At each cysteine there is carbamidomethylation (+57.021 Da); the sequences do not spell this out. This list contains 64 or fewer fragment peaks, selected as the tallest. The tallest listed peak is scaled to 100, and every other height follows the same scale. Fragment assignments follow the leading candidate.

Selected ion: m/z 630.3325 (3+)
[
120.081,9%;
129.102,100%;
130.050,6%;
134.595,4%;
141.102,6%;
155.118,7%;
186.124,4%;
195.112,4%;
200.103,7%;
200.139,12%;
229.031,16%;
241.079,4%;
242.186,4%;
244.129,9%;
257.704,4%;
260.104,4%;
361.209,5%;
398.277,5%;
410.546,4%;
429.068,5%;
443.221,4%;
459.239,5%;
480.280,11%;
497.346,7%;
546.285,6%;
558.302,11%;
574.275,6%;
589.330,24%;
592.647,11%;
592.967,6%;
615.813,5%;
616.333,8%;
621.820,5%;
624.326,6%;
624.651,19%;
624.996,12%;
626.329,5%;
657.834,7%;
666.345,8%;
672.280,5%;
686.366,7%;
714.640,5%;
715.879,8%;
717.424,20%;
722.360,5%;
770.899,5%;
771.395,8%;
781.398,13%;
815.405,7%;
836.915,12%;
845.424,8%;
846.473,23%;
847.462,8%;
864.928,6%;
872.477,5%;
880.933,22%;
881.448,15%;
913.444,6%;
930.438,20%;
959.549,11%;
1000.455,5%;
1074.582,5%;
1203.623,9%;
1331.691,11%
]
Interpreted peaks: y5 (589.330) | y6 +K (717.424) | y7 +E (846.473) | y8 +L (959.549) | y8^2 (480.280) | y9 +D (1074.582) | y10 +E (1203.623) | y11 +Q (1331.691) | y11^2 (666.345) | y12^2 +V (715.879) | y13^2 +M (781.398) | y14^2 +Q (845.424) | y15^2 +A (880.933) | b2 +KA (200.139) | b4 +QM (459.239) | b5 +V (558.302) | b6 +Q (686.366) | b7 +E (815.405) | b8 +D (930.438) | y11-NH3^2 (657.834) | y14-NH3^2 (836.915) | b13-NH3^2 (770.899) | precursor-H2O^3 (624.326) | precursor-NH3^3 (624.651) | internal AQ (200.103) | internal QM (260.104) | b13-NH3^2 iso1 (771.395)
Shortlist:
  KAQMVQEDLEKTRAEL, 99%
PTMs: none
Elemental formula: C79H137N23O28S
Monoisotopic mass: 1887.9724 Da
Explained intensity: 48%
Cleavages seen: 11 of 15
Taxon: Homo sapiens
Precursor neutral mass: 1887.976 Da

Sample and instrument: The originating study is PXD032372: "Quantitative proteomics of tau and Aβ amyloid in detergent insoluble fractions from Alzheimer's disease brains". Derived from Homo sapiens. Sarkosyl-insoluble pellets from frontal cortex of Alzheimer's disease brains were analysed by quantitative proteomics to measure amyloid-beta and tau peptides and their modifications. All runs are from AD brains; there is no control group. Conditions of this sample: material: frontal cortex; clinical group: Alzheimer's disease. Cleaved with Lys-N. MS2 spectra: HCD, acquired on Orbitrap Eclipse.